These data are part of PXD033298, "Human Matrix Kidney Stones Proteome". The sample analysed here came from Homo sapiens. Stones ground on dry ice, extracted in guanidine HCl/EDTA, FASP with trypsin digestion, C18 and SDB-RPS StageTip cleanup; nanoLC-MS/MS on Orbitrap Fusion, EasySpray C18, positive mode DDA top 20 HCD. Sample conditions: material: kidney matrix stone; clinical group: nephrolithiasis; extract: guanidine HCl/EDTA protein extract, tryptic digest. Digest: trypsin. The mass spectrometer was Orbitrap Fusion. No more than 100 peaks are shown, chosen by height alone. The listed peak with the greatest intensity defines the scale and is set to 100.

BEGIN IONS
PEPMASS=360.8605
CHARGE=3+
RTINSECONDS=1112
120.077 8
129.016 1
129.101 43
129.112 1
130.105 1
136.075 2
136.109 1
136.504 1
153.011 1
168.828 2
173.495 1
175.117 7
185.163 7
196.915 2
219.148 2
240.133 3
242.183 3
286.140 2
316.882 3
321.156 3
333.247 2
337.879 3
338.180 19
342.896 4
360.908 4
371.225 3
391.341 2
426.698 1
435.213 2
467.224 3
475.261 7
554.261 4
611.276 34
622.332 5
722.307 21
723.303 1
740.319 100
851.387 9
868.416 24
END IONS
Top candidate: VLKEGSEYR
Conf.: almost certain
Elemental formula: C47H77N13O16
Backbone bonds with an ion: 7 of 8
Protein: Rho GDP-dissociation inhibitor 2 (ARHGDIB, P52566)
Neutral mass: 1079.560 Da
Order not shown by the fragments: V1-L2
What each peak is: y6 (740.32), y5 (611.28), y7 (868.42), y6-18 (722.31), y2 (338.18), y7-17 (851.39), a2 (185.16), y1 (175.12), y4 (554.26), int(LKE) (371.23), y2-17 (321.16), int(LK) (242.18), y3 (467.22), immonium Y (136.08), immonium R (129.11)